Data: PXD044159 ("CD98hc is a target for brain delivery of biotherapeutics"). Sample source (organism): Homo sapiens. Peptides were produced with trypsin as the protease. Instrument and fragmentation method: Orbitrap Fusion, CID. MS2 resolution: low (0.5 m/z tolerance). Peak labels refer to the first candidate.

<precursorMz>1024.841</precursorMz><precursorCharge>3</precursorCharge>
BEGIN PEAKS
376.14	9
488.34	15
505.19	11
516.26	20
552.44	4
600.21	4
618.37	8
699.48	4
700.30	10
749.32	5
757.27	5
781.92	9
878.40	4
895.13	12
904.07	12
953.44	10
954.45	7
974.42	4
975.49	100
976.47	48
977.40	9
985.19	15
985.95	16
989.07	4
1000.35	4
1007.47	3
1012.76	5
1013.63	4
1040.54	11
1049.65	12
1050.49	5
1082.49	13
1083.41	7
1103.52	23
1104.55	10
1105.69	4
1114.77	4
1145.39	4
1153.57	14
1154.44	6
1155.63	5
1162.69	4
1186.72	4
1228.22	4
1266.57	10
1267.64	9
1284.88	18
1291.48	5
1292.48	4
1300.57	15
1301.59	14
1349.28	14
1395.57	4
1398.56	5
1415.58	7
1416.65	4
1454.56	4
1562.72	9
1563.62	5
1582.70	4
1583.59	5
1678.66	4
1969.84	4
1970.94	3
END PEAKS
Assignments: 376.14 (y1) | 488.34 (y6++ or a3) | 505.19 (y2) | 516.26 (b3) | 552.44 (y7++) | 618.37 (y3) | 699.48 (b12-H2O++) | 700.30 (b5) | 749.32 (y4) | 757.27 (b6) | 781.92 (b13++) | 878.40 (y5) | 895.13 (b15-H2O++) | 904.07 (b15++) | 953.44 (b8) | 954.45 (b8 M+1) | 975.49 (y6) | 976.47 (y6 M+1) | 985.95 (b16++) | 1040.54 (b17-H2O++) | 1049.65 (b17++) | 1082.49 (b9) | 1083.41 (b9 M+1) | 1103.52 (y7) | 1104.55 (y7 M+1) | 1153.57 (b10) | 1154.44 (b10 M+1) | 1162.69 (b19++) | 1228.22 (b20++) | 1266.57 (y8) | 1267.64 (y8 M+1) | 1284.88 (b21++) | 1300.57 (b11) | 1301.59 (b11 M+1) | 1349.28 (b22++) | 1395.57 (y9) | 1398.56 (b12-NH3) | 1415.58 (b12) | 1416.65 (b12 M+1) | 1562.72 (b13) | 1563.62 (b13 M+1) | 1969.84 (b16) | 1970.94 (b16 M+1)
Call: [TMT6plex]-ANTPSGPVEAFDFDEYQPEMLEK[TMT6plex] - 99%
PTMs: a TMT 6/10/11-plex tag on the N-terminus and a TMT 6/10/11-plex tag on K23
Molecular formula: C132[13C]8H208N28[15N]2O45S
Calculated mass: 3071.4840 Da
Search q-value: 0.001
Protein match: Collagen alpha-3(VI) chain (COL6A3, P12111)
Protein positions: 1891-1913
Cleavage: one end was not made by the enzyme